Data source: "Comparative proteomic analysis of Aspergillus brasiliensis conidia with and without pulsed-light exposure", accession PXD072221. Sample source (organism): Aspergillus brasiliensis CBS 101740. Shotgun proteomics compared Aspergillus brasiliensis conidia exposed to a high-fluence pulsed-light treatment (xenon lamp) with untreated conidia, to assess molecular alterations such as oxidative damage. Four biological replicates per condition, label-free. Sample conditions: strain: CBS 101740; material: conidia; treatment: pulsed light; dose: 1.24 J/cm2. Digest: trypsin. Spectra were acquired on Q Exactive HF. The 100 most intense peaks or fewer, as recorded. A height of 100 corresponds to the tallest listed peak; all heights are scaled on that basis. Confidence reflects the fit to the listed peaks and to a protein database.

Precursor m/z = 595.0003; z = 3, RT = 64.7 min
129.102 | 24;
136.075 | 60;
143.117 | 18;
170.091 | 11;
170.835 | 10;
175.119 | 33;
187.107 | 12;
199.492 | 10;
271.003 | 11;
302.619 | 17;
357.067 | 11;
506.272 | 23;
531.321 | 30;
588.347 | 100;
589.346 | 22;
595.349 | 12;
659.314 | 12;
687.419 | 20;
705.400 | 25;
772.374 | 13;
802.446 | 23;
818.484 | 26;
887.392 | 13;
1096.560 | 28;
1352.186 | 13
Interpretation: GLQVHGLIYDVGSGVLR, probability 0.90
Elemental formula: C80H131N23O23 | Calculated mass: 1781.9788 Da | Error: +0.1 ppm | Bond coverage: 7 of 16
Fragment matches: 136.08 -> Imm-Y; 143.12 -> a(2)+; 175.12 -> y(1)+; 531.32 -> y(5)+; 588.35 -> y(6)+; 589.35 -> y(6)+ M+1; 687.42 -> y(7)+; 705.40 -> b(7)+; 802.45 -> y(8)+; 818.48 -> b(8)+; 1096.56 -> b(10)+